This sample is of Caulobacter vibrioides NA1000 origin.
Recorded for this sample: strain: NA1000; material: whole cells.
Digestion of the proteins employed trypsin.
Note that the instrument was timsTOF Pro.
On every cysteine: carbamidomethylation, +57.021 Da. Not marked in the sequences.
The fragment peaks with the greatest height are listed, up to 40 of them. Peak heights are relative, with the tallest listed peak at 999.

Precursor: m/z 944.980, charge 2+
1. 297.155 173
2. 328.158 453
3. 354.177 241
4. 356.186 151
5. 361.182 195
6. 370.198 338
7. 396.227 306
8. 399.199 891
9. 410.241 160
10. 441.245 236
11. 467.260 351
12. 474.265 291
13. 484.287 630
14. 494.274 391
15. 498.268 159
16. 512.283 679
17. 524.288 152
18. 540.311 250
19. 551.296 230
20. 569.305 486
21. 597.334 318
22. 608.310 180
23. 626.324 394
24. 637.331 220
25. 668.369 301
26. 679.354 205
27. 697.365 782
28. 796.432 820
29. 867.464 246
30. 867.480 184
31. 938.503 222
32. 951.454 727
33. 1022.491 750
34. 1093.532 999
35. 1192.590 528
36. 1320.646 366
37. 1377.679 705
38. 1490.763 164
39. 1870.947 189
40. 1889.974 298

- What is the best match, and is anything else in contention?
  #1 AGAAGALGGAVAAGQEYIEGR (0.99)

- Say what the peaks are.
  b5 = 328.158, y3 = 361.182, b6 = 399.199, y4 = 474.265, a7 = 484.287, b7-H2O = 494.274, b7 = 512.283, b8-H2O = 551.296, b8 = 569.305, b9-H2O = 608.310, b9 = 626.324, y5 = 637.331, b10-H2O = 679.354, b10 = 697.365, b11 = 796.432, b12 = 867.464, b13 = 938.503, y8 = 951.454, y9 = 1022.491, y10 = 1093.532, y11 = 1192.590, y13 = 1320.646, y14 = 1377.679, y15 = 1490.763

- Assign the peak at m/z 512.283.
  Identity of m/z 512.283: b7 - the first 7 residues (AGAAGAL), charge 1+.

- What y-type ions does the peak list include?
  y3, y4, y5, y8, y9, y10, y11, y13, y14 and y15.

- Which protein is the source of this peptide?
  OAR protein (CCNA_00974, A0A0H3C6X0), residues 519 to 539.